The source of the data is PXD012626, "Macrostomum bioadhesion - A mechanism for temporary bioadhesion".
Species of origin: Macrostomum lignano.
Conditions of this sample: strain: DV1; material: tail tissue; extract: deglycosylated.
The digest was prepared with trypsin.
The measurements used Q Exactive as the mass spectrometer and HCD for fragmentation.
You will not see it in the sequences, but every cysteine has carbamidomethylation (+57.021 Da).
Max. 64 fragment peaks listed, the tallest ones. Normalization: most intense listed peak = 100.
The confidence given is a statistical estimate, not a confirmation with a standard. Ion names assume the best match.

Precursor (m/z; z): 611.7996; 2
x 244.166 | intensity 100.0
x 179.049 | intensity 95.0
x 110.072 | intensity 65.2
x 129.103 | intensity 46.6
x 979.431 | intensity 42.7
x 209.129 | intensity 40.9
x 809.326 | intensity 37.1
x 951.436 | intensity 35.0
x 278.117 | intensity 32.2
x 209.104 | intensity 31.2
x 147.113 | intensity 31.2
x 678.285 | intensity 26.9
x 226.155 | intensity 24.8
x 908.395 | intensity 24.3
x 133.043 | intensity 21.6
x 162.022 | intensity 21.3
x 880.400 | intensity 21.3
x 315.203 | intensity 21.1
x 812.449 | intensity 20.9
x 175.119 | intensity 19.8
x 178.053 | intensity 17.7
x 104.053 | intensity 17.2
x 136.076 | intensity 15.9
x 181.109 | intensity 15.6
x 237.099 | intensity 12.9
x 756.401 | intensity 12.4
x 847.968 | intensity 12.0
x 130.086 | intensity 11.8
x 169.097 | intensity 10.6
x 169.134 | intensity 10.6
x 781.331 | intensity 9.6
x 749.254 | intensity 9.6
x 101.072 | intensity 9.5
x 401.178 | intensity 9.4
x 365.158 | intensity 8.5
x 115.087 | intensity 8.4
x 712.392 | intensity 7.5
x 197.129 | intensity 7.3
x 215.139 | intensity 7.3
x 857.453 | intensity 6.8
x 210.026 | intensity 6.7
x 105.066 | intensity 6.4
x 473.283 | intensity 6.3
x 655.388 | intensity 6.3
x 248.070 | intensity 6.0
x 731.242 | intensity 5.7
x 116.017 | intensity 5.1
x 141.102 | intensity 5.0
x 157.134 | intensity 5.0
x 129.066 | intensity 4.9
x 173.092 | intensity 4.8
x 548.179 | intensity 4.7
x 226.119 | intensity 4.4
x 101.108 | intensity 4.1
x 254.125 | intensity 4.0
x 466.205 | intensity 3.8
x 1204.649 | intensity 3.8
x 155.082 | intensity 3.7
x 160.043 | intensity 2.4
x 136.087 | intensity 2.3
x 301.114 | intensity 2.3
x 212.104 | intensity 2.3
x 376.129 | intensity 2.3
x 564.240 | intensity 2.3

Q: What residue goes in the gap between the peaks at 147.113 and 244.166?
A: Peak-to-peak difference 97.053; matches proline (P), residue mass 97.053.

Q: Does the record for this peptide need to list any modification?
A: The answer is no.

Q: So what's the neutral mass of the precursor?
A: (m/z − 1.00728) × 2 = 1221.585 Da.

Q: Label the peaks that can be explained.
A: 147.113: y1, 244.166: y2, 315.203: y3, 401.178: b3, 564.240: b4, 678.285: b5, 809.326: b6, 908.395: b7, 979.431: b8, 129.103: y1-H2O, 130.086: y1-NH3, 226.155: y2-H2O, 781.331: a6, 880.400: a7, 951.436: a8, 101.108: imm K, 104.053: imm M, 136.076: imm Y

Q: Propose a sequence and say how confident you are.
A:
* REDYNMVAPK (99%)

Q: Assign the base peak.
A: Peak at m/z 244.166, assigned y2: the last 2 residues (PK), charge 1+.

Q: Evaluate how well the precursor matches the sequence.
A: Using the theoretical m/z of 611.7979, one obtains an error of +2.8 ppm.